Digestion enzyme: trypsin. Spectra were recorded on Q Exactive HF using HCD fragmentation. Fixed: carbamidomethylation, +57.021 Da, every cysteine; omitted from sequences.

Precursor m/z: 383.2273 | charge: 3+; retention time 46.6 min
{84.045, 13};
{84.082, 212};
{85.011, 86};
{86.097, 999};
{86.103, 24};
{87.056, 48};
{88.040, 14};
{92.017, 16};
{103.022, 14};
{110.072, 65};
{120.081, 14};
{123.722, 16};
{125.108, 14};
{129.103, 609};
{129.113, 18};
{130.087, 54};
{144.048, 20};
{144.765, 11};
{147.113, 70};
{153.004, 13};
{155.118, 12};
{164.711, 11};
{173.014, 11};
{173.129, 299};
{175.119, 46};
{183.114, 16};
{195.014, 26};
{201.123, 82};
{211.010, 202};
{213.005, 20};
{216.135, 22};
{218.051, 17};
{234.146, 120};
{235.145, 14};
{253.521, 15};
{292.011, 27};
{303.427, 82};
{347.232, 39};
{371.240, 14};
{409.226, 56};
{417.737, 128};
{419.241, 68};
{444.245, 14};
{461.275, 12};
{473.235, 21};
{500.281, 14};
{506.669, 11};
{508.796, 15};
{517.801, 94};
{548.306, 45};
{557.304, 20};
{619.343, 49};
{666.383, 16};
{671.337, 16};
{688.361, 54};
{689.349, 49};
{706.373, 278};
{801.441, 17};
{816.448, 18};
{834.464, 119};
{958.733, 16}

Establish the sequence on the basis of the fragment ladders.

The precursor's neutral mass is 1146.660 Da, given m/z 383.2273 and charge 3+.

For the y series, read from the C-terminus and start from water plus a proton (19.018):
y1 147.113: +128.095 = K
y2 234.146: +87.033 = S
y3 347.232: +113.086 = L/I
y4 461.275: +114.043 = N
y5 548.306: +87.031 = S
y6 619.343: +71.037 = A
y7 706.373: +87.030 = S
y8 834.464: +128.091 = K
Step from the last y ion to MH+: 313.20 = a gap that this step does not resolve

b ions, from the N-terminus, starting at a proton (1.007):
b2 201.123: +200.116 = possibly L/I + S, or T + V (order not shown)
b(n) 801.441: +600.318 = a gap that this step does not resolve
Remaining mass between the last b ion and MH+ - H2O: 328.22 = a gap that this step does not resolve

Across the two ladders, b 201.123 to the complement of y 834.464: 113.09 = L/I

These steps get as far as [200.116]LKSASNLSK, leaving the gaps open. L is written for L/I.

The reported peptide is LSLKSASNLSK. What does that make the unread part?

Gap 200.116 -> LS (200.116)
The whole peptide comes to 1146.661 Da, against 1146.660 measured.

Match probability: 99%
What each peak is: immonium K-NH3 84.082, immonium L/I 86.097, immonium N 87.056, y1-H2O 129.103, y1-NH3 130.087, y1 147.113, a2 173.129, b2-H2O 183.114, b2 201.123, y2-H2O 216.135, y2 234.146, y3 347.232, y8-NH3++ 409.226, y8++ 417.737, y4-NH3 444.245, y4 461.275, y10-H2O++ 508.796, y10++ 517.801, y5 548.306, y6 619.343, y7-H2O 688.361, y7-NH3 689.349, y7 706.373, b8 801.441, y8-H2O 816.448, y8 834.464